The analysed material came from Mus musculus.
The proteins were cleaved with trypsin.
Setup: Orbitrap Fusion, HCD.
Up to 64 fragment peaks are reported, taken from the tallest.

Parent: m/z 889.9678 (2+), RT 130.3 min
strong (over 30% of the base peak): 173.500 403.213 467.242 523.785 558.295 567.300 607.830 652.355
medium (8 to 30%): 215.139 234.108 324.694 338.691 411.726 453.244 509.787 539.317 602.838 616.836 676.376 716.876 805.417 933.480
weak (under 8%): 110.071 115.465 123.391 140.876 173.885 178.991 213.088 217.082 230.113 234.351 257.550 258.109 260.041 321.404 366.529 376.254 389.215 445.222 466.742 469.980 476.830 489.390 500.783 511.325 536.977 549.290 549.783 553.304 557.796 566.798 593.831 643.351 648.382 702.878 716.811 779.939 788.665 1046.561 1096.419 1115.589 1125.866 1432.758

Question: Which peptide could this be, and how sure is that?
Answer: {"(tmtpro)-AYHEQLSVAEITN": "confident"}

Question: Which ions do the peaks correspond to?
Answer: 234.108 (y2); 376.254 (b1); 539.317 (b2); 676.376 (b3); 805.417 (b4); 933.480 (b5); 1046.561 (b6); 523.785 (b6++); 567.300 (b7++); 616.836 (b8++); 652.355 (b9++); 716.876 (b10++); 217.082 (y2-NH3); 1115.589 (b7-H2O); 558.295 (b7-H2O++); 607.830 (b8-H2O++); 643.351 (b9-H2O++); 511.325 (a2); 648.382 (a3); 215.139 (int. IT); 230.113 (int. EQ-CO); 258.109 (int. EQ); 110.071 (imm(H))

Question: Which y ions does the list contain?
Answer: y2.

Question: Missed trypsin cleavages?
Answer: Zero missed sites.

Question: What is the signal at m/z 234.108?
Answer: m/z 234.108 is y2: the last 2 residues (TN), charge 1+.

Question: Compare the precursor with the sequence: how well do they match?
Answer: The deviation from the calculated m/z of 889.9658 is +2.2 ppm.